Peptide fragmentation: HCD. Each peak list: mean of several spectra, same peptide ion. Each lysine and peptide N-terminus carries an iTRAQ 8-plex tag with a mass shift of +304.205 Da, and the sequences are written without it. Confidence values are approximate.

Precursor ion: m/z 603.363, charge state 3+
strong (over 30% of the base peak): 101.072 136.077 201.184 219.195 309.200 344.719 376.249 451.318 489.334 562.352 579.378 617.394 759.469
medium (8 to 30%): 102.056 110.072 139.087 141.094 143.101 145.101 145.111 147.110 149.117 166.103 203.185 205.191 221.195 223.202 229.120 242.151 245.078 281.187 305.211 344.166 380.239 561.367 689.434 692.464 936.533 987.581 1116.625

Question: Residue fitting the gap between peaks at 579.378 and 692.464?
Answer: The match is leucine or isoleucine (L/I): gap 113.086, residue mass 113.084.

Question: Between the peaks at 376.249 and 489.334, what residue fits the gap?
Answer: gap=113.085; residue=leucine or isoleucine (L/I); residue mass=113.084

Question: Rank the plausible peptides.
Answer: AIQAALDELQK (prob. 99%)

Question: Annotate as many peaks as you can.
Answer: 101.07 -> immonium Q | 102.06 -> immonium E | 229.12 -> int LD | 242.15 -> int IQ | 245.08 -> int DE | 305.21 -> cleaved tag | 376.25 -> b1+ | 451.32 -> y1+ | 489.33 -> b2+ | 561.37 -> y2-H2O+ | 562.35 -> y2-NH3+ | 579.38 -> y2+ | 617.39 -> b3+ | 692.46 -> y3+ | 759.47 -> b5+ | 936.53 -> y5+ | 987.58 -> b7+ | 1116.63 -> b8+

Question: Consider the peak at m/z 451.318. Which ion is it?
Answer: m/z: 451.318 | Ion: y1+ | Description: the last residue (K), charge 1+

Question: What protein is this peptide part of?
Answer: ATP-dependent lipid A-core flippase (msbA, P60752), residues 518 to 528.